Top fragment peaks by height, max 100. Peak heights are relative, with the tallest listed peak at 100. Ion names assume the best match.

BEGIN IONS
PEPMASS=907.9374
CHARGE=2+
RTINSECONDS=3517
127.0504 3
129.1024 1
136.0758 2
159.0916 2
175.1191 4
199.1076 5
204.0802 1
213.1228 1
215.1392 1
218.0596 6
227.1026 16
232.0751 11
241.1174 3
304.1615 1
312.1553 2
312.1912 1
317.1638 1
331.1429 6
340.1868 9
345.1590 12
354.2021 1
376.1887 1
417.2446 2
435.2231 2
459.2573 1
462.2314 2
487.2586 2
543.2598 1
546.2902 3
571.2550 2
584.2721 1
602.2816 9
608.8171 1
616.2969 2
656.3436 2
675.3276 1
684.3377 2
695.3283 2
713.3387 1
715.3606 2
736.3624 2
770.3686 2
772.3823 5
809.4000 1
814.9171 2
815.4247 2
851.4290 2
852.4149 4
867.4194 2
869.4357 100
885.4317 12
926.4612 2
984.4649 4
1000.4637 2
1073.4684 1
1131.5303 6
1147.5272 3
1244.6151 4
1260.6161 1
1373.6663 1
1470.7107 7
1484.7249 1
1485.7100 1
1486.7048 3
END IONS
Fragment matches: [(175.1191, "y_1+"), (304.1615, "y_2+"), (417.2446, "y_3+"), (546.2902, "y_4+"), (675.3276, "y_5+"), (772.3823, "y_6+"), (869.4357, "y_7+"), (435.2231, "y_7++"), (984.4649, "y_8+"), (1131.5303, "y_9+"), (1244.6151, "y_10+"), (1373.6663, "y_11+"), (1470.7107, "y_12+"), (232.0751, "b_2+"), (345.1590, "b_3+"), (571.2550, "b_5+"), (684.3377, "b_6+"), (851.4290, "y_7-H2O+"), (852.4149, "y_7-NH3+"), (204.0802, "a_2+"), (317.1638, "a_3+"), (543.2598, "a_5+"), (656.3436, "a_6+"), (199.1076, "internal PE-CO"), (227.1026, "internal PE"), (340.1868, "internal LPE"), (376.1887, "internal IFD"), (487.2586, "internal PEIF"), (602.2816, "internal PEIFD"), (695.3283, "internal PPEELE")]
Putative peptide: C(pam)GLPEIFDPPEELER
Certainty: 0.70
Precursor neutral mass: 1813.860 Da

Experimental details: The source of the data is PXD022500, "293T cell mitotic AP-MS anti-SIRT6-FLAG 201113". Sampled organism(s): Homo sapiens. Experimental condition: strain: HEK293T; material: cells; treatment: paclitaxel (mitotic arrest); time: mitosis; medium: DMEM with 10% fetal bovine serum; extract: anti-FLAG immunoprecipitation, in-gel digest. Digest: trypsin. MS instrument: Q Exactive HF | fragmentation: HCD.